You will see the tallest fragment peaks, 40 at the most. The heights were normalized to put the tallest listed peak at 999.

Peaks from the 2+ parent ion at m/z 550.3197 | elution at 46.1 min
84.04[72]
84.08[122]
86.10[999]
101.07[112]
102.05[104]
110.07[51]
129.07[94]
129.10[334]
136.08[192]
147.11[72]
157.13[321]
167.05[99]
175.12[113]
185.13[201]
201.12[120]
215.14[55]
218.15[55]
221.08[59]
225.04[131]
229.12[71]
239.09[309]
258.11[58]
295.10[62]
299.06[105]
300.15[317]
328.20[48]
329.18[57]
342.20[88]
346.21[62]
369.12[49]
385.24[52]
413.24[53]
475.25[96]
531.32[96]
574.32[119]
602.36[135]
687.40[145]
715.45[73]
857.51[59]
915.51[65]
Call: LADILVEQAK
Confidence in the match: confident
Competing matches: nothing close
Molecular formula: C49H86N12O16
Calculated monoisotopic mass: 1098.6285 Da
Backbone bonds with an ion: 8 of 9
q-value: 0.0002
Source protein: Putative Outer membrane efflux protein (NITMOv2_3577, A0A0K2GGL0)
Position in protein: 72-81
Species: Nitrospira moscoviensis
Observed mass: 1098.625 Da
Order not fixed by the main ion series: L1-A2
Fragment annotation:
84.04 → imm. E-H2O
84.08 → imm. K-NH3
86.10 → imm. L/I
101.07 → imm. Q
102.05 → imm. E
129.10 → y1-H2O
147.11 → y1
157.13 → a2
185.13 → b2
201.12 → y2-NH3
218.15 → y2
229.12 → internal DI
300.15 → b3
328.20 → y3-H2O
329.18 → y3-NH3
342.20 → internal DIL
346.21 → y3
385.24 → a4
413.24 → b4
475.25 → y4
574.32 → y5
687.40 → y6
915.51 → y8
Probably mixed in: GAEELASAVVR [z=2] - b2 129.07, y1 175.12, b3 258.11, y5 531.32, y6 602.36, y7 715.45

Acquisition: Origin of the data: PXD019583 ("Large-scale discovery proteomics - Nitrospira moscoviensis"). In terms of species, the sample is from Nitrospira moscoviensis. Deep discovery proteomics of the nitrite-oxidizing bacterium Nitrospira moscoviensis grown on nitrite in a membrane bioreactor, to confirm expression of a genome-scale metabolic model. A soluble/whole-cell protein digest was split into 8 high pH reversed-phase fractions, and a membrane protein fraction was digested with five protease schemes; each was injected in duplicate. Recorded for this sample: run type: fraction series; strain: M-1; genome: NZ_CP011801.1; material: cells; medium: NOB mineral salts medium with nitrite; setting: membrane bioreactor, steady state; extract: soluble protein fraction, high pH reversed-phase fractionated; fraction: high pH fraction 3. The digesting enzyme was trypsin. Acquisition was done on Q Exactive.